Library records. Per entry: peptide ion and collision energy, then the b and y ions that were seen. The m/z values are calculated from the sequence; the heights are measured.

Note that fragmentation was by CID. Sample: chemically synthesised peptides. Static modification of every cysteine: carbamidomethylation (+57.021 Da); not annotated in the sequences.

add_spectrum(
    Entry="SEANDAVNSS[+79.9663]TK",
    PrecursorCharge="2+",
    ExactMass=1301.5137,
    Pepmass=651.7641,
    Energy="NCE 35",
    mz=[217.0819, 248.1605, 288.1190, 393.6733, 402.1619, 415.1588, 451.1868, 502.1909, 508.2082, 517.1889, 543.7268, 588.2260, 608.2481, 616.2338, 687.2944, 715.3022, 786.3394, 801.3373, 888.3694, 901.3663, 1015.4092, 1086.4463, 1156.4154],
    intensity=[27, 4, 18, 1, 12, 24, 2, 24, 5, 30, 69, 26, 3, 100, 29, 63, 58, 16, 8, 42, 38, 54, 1],
    label=["b2", "y2", "b3", "y7 2+", "b4", "y3", "y8 2+", "y4", "y9 2+", "b5", "y10 2+", "b6", "y11 2+", "y5", "b7", "y6", "y7", "b8", "b9", "y8", "y9", "y10", "b11"]
)

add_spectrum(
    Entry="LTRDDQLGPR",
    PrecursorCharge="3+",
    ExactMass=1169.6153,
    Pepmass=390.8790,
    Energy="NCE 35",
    mz=[136.5895, 165.1002, 175.1190, 215.1390, 221.6423, 272.1717, 285.6715, 301.1506, 329.1932, 343.1850, 365.1799, 371.2401, 421.7220, 442.2773, 450.2327, 478.7491, 486.2671, 529.2729, 570.3358, 601.2940, 729.3526],
    intensity=[1, 1, 4, 4, 7, 13, 3, 13, 100, 8, 31, 5, 23, 40, 4, 12, 6, 13, 3, 5, 19],
    label=["y2 2+", "y3 2+", "y1", "b2", "y4 2+", "y2", "y5 2+", "b5 2+", "y3", "y6 2+", "b6 2+", "b3", "b7 2+", "y4", "b8 2+", "y8 2+", "b4", "y9 2+", "y5", "b5", "b6"]
)

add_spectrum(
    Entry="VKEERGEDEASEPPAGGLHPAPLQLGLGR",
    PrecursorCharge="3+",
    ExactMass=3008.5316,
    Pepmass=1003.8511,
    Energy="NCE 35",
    mz=[402.2459, 427.2664, 511.3113, 515.3300, 572.2675, 579.8408, 615.7835, 636.3828, 642.3569, 643.3886, 664.8935, 680.3047, 693.4042, 728.9228, 777.3575, 825.9756, 828.4210, 841.3868, 853.5254, 869.8976, 890.4968, 924.5625, 926.4396, 934.0129, 943.4479, 969.5314, 994.9691, 1021.6153, 1034.0527, 1043.4955, 1072.4906, 1079.0140, 1091.5662, 1143.5277, 1156.0875, 1158.6742, 1184.0824, 1184.5983, 1230.5597, 1262.6488, 1271.7583, 1304.6537, 1327.1700, 1328.7798, 1333.1644, 1359.6023, 1385.8011, 1391.6914, 1418.2172, 1456.6550, 1553.7078, 1624.7449, 1681.7664, 1851.8719],
    intensity=[3, 2, 2, 2, 1, 7, 1, 2, 2, 2, 4, 2, 3, 3, 4, 96, 5, 8, 18, 4, 2, 8, 12, 2, 22, 9, 36, 100, 17, 4, 5, 6, 3, 2, 2, 16, 2, 7, 1, 2, 3, 5, 8, 3, 2, 47, 4, 1, 5, 2, 3, 2, 2, 6],
    label=["y4", "y8 2+", "y10 2+", "y5", "b10 2+", "y11 2+", "b11 2+", "y12 2+", "b5", "y6", "y13 2+", "b12 2+", "y14 2+", "y15 2+", "b14 2+", "y17 2+", "b7", "b16 2+", "y8", "b17 2+", "y18 2+", "y9", "b18 2+", "y19 2+", "b8", "y20 2+", "b19 2+", "y10", "y21 2+", "b20 2+", "b9", "b21 2+", "y22 2+", "b10", "y23 2+", "y11", "b23 2+", "y24 2+", "b11", "y25 2+", "y12", "b25 2+", "y26 2+", "y13", "b26 2+", "b12", "y14", "y27 2+", "b28 2+", "b13", "b14", "b15", "b16", "b18"]
)

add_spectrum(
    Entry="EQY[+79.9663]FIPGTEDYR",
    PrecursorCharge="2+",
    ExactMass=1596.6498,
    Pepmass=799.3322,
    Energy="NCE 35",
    mz=[338.1823, 453.2092, 475.7325, 501.1381, 549.2667, 582.2518, 670.7816, 683.2995, 740.3210, 761.2906, 837.3737, 915.3648, 950.4578, 1016.4125, 1097.5262, 1260.4821, 1340.5559, 1423.5454],
    intensity=[2, 2, 1, 2, 1, 4, 4, 1, 3, 20, 100, 1, 6, 3, 3, 1, 2, 1],
    label=["y2", "y3", "y8 2+", "b3", "y9 2+", "y4", "y10 2+", "y5", "y6", "b5", "y7", "b7", "y8", "b8", "y9", "b10", "y10", "b11"]
)

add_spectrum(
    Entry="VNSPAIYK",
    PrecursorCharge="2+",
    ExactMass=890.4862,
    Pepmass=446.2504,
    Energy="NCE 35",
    mz=[214.1186, 301.1506, 310.1761, 591.3501, 678.3821, 792.4250],
    intensity=[48, 11, 11, 26, 100, 15],
    label=["b2", "b3", "y2", "y5", "y6", "y7"]
)

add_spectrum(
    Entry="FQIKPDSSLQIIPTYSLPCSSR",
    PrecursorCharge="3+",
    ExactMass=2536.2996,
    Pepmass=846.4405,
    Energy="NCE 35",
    mz=[276.1343, 389.2183, 517.3133, 572.8035, 584.2768, 606.2664, 629.3455, 640.8188, 685.8876, 719.3505, 729.3930, 734.4139, 761.3901, 784.9377, 806.3825, 816.4250, 866.4694, 903.4570, 909.9855, 966.5275, 969.4459, 1016.5411, 1070.4935, 1131.5935, 1138.5852, 1144.5997, 1167.5463, 1257.6837, 1280.6304, 1370.7678],
    intensity=[3, 5, 9, 10, 41, 33, 49, 8, 26, 8, 1, 2, 2, 3, 13, 1, 3, 2, 4, 22, 6, 5, 3, 1, 1, 4, 100, 7, 5, 21],
    label=["b2", "b3", "b4", "b10 2+", "y10 2+", "y5", "b11 2+", "y11 2+", "b12 2+", "y6", "b6", "b13 2+", "y13 2+", "b14 2+", "y7", "b7", "b15 2+", "b8", "b16 2+", "b17 2+", "y8", "b9", "y9", "y20 2+", "b20 2+", "b10", "y10", "b11", "y11", "b12"]
)

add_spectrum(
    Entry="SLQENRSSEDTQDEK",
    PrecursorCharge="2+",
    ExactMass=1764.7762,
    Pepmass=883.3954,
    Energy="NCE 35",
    mz=[276.1554, 391.1823, 458.2245, 573.7547, 597.7653, 620.2886, 624.2786, 654.7867, 728.3686, 735.3156, 745.8214, 783.3373, 815.4006, 839.8794, 864.3582, 902.4326, 951.3901, 1031.4752, 1038.4222, 1146.5022, 1247.5498, 1308.5663, 1375.6084, 1437.6088, 1490.6354, 1619.6780],
    intensity=[7, 12, 3, 2, 1, 64, 2, 14, 21, 18, 4, 18, 4, 12, 5, 3, 4, 28, 15, 83, 8, 6, 16, 3, 100, 18],
    label=["y2", "y3", "b4", "b10 2+", "y10 2+", "y5", "b11 2+", "y11 2+", "b6", "y6", "b13 2+", "y13 2+", "b7", "y14 2+", "y7", "b8", "y8", "b9", "y9", "b10", "b11", "y11", "b12", "y12", "b13", "b14"]
)

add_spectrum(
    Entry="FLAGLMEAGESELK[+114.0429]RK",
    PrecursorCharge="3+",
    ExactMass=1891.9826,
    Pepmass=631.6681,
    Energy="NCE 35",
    mz=[261.1598, 332.1969, 389.2183, 437.7589, 502.3024, 530.7909, 545.3518, 566.3094, 696.3510, 752.8931, 781.4037, 816.9223, 873.9458, 874.5105, 890.4440],
    intensity=[12, 3, 2, 1, 5, 3, 3, 3, 26, 8, 19, 100, 6, 3, 1],
    label=["b2", "b3", "b4", "y6 2+", "b5", "y8 2+", "y3", "y9 2+", "y11 2+", "y12 2+", "y13 2+", "y14 2+", "b15 2+", "y6", "b9"]
)